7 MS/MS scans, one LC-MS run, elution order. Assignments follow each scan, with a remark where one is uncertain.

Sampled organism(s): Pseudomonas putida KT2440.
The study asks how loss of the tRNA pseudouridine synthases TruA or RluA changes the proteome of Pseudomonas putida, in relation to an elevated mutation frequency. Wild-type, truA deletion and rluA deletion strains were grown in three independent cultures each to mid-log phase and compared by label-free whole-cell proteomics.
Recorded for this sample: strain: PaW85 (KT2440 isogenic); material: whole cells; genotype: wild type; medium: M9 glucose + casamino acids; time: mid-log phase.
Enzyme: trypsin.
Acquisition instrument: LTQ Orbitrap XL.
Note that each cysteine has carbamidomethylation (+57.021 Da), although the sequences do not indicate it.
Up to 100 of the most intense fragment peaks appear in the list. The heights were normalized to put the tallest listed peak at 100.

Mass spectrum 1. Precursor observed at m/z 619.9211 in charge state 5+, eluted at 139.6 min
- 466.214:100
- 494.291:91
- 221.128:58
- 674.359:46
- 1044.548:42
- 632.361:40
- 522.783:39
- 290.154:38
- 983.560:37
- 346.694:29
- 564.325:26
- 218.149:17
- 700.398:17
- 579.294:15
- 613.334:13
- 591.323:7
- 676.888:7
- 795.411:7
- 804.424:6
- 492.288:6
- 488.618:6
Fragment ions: 1044.55 y10, 522.78 y10 2+, 466.21 b4, 579.29 b5, 290.15 b5 2+, 346.69 b6 2+
Rank 1: RDGHILVGSTLEHAGYDKTPTADALESLK via the M+1 peak
Certainty: unlikely, 30%
Runners-up: RDGHILVGSTLEHAGYDKTPTEDALASLK via the M+1 peak (unlikely, 25%); RDGHILVGSTLEHAGYDKTPTGEALESLK via the M+1 peak (unlikely, 5%)
More than one peptide fits the precursor and some of the fragments.

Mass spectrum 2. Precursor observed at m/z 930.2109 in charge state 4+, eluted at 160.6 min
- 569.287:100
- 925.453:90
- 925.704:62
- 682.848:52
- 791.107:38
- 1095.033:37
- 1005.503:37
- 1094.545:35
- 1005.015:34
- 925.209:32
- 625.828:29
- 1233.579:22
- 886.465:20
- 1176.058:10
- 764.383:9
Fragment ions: 886.47 y16 2+, 1094.55 y20 2+, 1176.06 y21 2+, 569.29 b10 2+, 625.83 b11 2+, 682.85 b12 2+, 764.38 b13 2+, 1005.50 b9-NH3, 925.21 p-NH3 4+, 925.45 p-NH3 4+ M+1, 925.70 p-NH3 4+ M+2
Rank 1: RTEILNASHDLNYGDMIPEEERVVTISHGGYAK via the M+3 peak
Certainty: possible, 60%
Runners-up: -

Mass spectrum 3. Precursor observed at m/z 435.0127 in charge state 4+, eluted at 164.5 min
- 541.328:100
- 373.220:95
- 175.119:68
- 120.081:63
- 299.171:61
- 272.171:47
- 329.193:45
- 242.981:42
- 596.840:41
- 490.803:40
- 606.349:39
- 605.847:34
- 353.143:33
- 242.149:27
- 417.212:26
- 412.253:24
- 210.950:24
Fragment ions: 175.12 y1, 272.17 y2, 373.22 y3, 490.80 y8 2+, 541.33 y9 2+, 605.85 y10 2+, 242.15 b2, 299.17 b3, 412.25 b4, 596.84 y10-H2O 2+, 606.35 y10 2+ M+1
Rank 1: LQGLLETLRQPITPR via the M+2 peak
Certainty: confident, 99%
Runners-up: -

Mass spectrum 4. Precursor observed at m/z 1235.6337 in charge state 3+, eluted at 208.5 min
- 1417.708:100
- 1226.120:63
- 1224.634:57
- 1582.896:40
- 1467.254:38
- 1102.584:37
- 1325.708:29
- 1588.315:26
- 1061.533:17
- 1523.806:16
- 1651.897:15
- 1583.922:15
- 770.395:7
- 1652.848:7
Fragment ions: 1224.63 y11, 1102.58 y20 2+, 1417.71 y26 2+, 1467.25 y27 2+, 1523.81 y28 2+, 770.40 b8
Rank 1: AQVTEGALVGQNETTPLATIQQLDPIHADVTQSTR via the M+2 peak
Certainty: possible, 55%
Runners-up: -

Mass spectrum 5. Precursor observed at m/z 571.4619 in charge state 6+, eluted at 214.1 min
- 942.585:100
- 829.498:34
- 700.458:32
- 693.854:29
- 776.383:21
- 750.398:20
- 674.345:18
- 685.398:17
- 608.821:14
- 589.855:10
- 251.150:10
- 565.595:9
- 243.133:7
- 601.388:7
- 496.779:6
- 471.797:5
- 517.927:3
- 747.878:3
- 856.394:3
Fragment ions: 496.78 y9 2+, 608.82 y11 2+, 674.35 y12 2+, 747.88 y13 2+, 776.38 y14 2+, 517.93 y14 3+, 856.39 y15 2+, 251.15 b2, 693.85 b12 2+, 750.40 b13 2+
Rank 1: LHETLQELGHLDLIVCGFMSHSSVSTTVRR via the M+1 peak
Certainty: probable, 85%
Runners-up: LHETLQELGHLDIIVCGFMSHSSVSTTVRR via the M+1 peak (unlikely, 5%)
I/L variants: identical fragment masses.

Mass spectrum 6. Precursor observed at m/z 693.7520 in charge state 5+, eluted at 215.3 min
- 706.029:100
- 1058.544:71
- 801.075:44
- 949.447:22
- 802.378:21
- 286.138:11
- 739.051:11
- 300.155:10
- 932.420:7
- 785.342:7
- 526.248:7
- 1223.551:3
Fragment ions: 526.25 y8 2+, 1223.55 y10, 1058.54 y19 2+, 706.03 y19 3+, 739.05 y20 3+, 801.08 y22 3+, 286.14 b3, 802.38 b8, 949.45 b9, 785.34 b8-NH3, 932.42 b9-NH3, 300.16 internal IGE
Rank 1: VGESAMLNFIGEVPAVDKVVAIGDCHLHHYGK via the M+2 peak
Certainty: probable, 90%
Runners-up: -

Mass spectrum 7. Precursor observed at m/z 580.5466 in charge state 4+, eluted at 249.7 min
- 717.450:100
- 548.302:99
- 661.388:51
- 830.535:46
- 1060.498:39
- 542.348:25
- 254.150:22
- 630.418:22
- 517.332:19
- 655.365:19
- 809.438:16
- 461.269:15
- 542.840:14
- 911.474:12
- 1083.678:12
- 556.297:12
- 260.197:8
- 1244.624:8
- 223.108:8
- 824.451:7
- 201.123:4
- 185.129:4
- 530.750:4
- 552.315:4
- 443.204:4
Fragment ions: 260.20 y2, 461.27 y4, 548.30 y5, 661.39 y6, 824.45 y7, 911.47 y8, 1060.50 b10, 530.75 b10 2+, 1244.62 b12, 185.13 internal IA, 201.12 internal IS
Rank 1: LGDVMKESAEIAYSYISSNLK via the M+1 peak
Certainty: probable, 90%
Runners-up: -